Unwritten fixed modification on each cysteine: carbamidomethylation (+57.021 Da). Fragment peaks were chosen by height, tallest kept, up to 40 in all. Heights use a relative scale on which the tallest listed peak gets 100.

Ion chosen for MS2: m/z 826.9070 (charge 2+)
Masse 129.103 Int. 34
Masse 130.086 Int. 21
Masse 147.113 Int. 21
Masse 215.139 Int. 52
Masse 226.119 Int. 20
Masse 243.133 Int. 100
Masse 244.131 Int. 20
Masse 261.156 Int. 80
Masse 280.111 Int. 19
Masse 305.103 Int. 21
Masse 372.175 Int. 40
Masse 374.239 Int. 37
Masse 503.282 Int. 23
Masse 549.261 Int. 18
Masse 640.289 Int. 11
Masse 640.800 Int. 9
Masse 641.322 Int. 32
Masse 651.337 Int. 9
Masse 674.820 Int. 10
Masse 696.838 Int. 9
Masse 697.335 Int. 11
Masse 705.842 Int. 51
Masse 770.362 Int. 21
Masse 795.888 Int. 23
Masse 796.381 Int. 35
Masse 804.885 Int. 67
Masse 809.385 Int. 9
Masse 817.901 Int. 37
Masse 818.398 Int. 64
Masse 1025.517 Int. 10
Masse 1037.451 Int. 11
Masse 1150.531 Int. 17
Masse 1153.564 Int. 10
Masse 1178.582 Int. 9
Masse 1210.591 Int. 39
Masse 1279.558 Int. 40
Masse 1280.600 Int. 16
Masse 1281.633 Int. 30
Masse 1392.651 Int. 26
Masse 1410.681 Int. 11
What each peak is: none
Call: unidentified

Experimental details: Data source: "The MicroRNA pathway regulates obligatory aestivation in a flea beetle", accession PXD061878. Taxonomy: Psylliodes chrysocephalus. Conditions of this sample: material: whole body, adult females (pool of 4). Proteins were cut into peptides with trypsin. Precursors were fragmented using HCD; instrument: Q Exactive.